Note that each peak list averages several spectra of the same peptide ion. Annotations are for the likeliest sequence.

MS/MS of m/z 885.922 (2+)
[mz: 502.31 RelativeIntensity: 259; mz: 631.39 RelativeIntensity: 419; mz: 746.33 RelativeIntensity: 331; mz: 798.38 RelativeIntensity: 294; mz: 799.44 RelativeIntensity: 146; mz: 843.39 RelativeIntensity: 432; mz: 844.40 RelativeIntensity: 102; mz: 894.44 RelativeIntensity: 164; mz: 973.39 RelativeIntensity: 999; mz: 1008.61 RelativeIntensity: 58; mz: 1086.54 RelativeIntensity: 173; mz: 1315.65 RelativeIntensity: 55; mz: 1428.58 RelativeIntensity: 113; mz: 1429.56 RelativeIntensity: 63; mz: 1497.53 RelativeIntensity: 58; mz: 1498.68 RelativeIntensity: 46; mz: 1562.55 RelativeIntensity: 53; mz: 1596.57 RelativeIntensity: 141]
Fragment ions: 502.31 y4+ | 631.39 y5+ +E | 746.33 y6+ +D | 973.39 y8+ +IN | 1086.54 y9+ +I | 1428.58 y12+ +NNN | 798.38 b7+ | 1497.53 b13+ | 1596.57 b14+ +V | 843.39 y7-NH3+ | 894.44 b8-NH3+ | 1008.61 b9-NH3+ | 799.44 b7+ M+1 | 844.40 y7-NH3+ M+1 | 1429.56 y12+ M+1 | 1498.68 b13+ M+1
What it could be:
* DNINNNIINDENNVR - 99%
Mods: none

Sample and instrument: The sample derives from Plasmodium falciparum. The technique used to fragment the peptides was CID. Fragment masses are of low resolution, good to about 0.5 m/z.